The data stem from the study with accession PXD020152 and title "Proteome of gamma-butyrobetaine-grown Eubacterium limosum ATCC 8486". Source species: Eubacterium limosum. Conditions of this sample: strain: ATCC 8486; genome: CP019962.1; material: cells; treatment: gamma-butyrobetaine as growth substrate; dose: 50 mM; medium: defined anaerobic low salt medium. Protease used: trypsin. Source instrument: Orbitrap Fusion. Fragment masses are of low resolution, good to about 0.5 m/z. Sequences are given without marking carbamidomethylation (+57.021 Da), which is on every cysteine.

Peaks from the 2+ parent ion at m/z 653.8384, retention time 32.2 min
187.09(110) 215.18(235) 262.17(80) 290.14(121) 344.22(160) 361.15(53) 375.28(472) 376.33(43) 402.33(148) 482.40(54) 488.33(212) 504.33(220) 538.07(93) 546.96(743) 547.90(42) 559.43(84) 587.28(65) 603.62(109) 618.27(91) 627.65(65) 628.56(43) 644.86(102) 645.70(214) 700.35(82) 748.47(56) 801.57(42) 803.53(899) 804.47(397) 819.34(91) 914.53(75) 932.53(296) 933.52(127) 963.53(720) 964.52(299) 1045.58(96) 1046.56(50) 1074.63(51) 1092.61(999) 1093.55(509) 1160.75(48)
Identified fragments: a_2 187.09, b_2 215.18, y_2 262.17, b_3 344.22, y_3 375.28, y_3 13C 376.33, y_7 2+ 402.33, y_8 2+ 482.40, y_4 488.33, b_4 504.33, y_9 2+ 546.96, y_5 559.43, y_10 2+ 603.62, precursor-H2O 2+ 644.86, precursor-NH3 2+ 645.70, b_6 748.47, b_7-H2O 801.57, y_7 803.53, y_7 13C 804.47, b_7 819.34, b_8-H2O 914.53, b_8 932.53, b_8 13C 933.52, y_8 963.53, y_8 13C 964.52, b_9 1045.58, b_9 13C 1046.56, y_9-H2O 1074.63, y_9 1092.61, y_9 13C 1093.55, b_10 1160.75
Peptide: TLECPFAIIDK
ID confidence: almost certain
Runners-up: none
Modifications: only the fixed ones; Chemical formula: C59H95N13O18S; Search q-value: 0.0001; Taxon: Eubacterium limosum